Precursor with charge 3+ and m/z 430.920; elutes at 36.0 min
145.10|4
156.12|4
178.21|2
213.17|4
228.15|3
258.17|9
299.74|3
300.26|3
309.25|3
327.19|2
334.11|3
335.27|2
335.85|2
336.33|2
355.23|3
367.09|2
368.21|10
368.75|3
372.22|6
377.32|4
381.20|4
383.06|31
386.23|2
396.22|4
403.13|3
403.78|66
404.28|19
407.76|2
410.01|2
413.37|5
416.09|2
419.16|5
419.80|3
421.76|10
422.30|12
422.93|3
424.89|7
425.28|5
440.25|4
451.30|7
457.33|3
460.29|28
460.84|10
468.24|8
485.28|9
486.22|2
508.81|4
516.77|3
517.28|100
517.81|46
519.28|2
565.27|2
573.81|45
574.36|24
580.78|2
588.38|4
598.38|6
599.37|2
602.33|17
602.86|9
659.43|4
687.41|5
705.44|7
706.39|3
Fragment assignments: [(451.30, "y1+"), (598.38, "y2+"), (368.21, "y3++"), (403.78, "y4++"), (460.29, "y5++"), (517.28, "y6++"), (573.81, "y7++"), (383.06, "y7+++"), (602.33, "y8++"), (145.10, "b2+"), (258.17, "b3+"), (372.22, "b4+"), (485.28, "b5+"), (486.22, "b5+ M+1"), (599.37, "y2+ M+1")]
Rank 1: SGLNIAHFK[+304.2071] - very high
Chemical formula: C53[13C]7H96N14[15N]2O15 | Calculated monoisotopic mass: 1289.7417 Da | Intensity explained: 56% | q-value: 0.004 | Protein: Lanosterol 14-alpha demethylase (CYP51A1, Q16850) | Position in protein: 167-175 | Precursor neutral mass: 1289.738 Da

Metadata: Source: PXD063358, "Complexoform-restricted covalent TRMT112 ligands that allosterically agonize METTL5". This one is from Homo sapiens. Experimental condition: strain: Ramos; material: cells; extract: streptavidin enrichment of probe-labelled proteins (protein-directed ABPP); method: TMT multiplex, MS3, Orbitrap; multiplexed conditions: DMSO or competitors FWG-1A, FWG-1B, FWG-2A, FWG-2B (50 µM, 3 h) followed by alkyne probes FWG-3A, FWG-3B, FWG-4A, FWG-4B (10 µM, 1 h); fraction: 08. The proteins underwent trypsin digestion. MS2 fragmentation method: CID. Low-resolution MS/MS; allow 0.5 m/z on fragment masses.